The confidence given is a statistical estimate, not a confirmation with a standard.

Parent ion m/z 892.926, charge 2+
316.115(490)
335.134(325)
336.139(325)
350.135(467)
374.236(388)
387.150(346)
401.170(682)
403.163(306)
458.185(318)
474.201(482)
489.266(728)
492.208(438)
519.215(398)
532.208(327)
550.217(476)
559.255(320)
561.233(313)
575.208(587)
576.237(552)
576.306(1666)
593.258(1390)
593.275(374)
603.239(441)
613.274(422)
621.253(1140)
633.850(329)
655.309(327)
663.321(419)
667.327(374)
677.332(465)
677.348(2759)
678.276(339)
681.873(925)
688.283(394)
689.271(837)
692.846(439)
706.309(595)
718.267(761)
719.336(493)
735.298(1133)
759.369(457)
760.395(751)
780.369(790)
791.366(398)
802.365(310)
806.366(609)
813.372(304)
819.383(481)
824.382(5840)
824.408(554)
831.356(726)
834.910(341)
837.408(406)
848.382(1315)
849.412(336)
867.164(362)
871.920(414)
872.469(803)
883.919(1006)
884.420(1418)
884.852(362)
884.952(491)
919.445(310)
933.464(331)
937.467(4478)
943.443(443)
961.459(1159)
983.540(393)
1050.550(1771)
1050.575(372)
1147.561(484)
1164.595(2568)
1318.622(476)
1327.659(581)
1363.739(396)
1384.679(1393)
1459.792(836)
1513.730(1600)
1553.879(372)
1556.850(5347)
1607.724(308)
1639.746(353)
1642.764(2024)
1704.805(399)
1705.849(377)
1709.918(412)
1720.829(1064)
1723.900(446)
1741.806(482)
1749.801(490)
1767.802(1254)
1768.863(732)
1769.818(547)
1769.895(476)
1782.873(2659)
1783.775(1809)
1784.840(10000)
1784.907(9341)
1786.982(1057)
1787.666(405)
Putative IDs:
1) AAEEGYNLIM(ox)TSDNLK 99%
PTMs: oxidation on M10 | Theoretical neutral mass: 1783.8298 Da | Explained intensity: 51% | Cleavages seen: 12 of 15 | Protein's organism: Chryseobacterium nematophagum | Measured neutral mass: 1783.837 Da
Interpreted peaks:
316.115	internal EEG
335.134	internal GYN
350.135	internal EGY
374.236	y3+
387.150	internal AEEG
401.170	b4+
458.185	b5+
489.266	y4+
576.306	y5+
593.258	a6+
603.239	b6-H2O+
621.253	b6+
677.348	y6+
692.846	y12++
718.267	b7-NH3+
735.298	b7+
806.366	y7-H2O+
813.372	y14-NH3++
824.382	y7+
831.356	b8-NH3+
848.382	b8+
883.919	p-H2O++
884.420	p-NH3++
933.464	a9+
937.467	y8+
943.443	b9-H2O+
961.459	b9+
1050.550	y9+
1147.561	y10-NH3+
1164.595	y10+
1327.659	y11+
1384.679	y12+
1513.730	y13+
1642.764	y14+
1784.840	p+

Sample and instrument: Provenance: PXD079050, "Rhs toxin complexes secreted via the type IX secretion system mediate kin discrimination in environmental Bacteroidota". Source species: Chryseobacterium nematophagum. Sample details: material: culture supernatant (secreted proteins); time: overnight culture; extract: TCA precipitation. For digestion, trypsin was used. The measurements were made on timsTOF HT.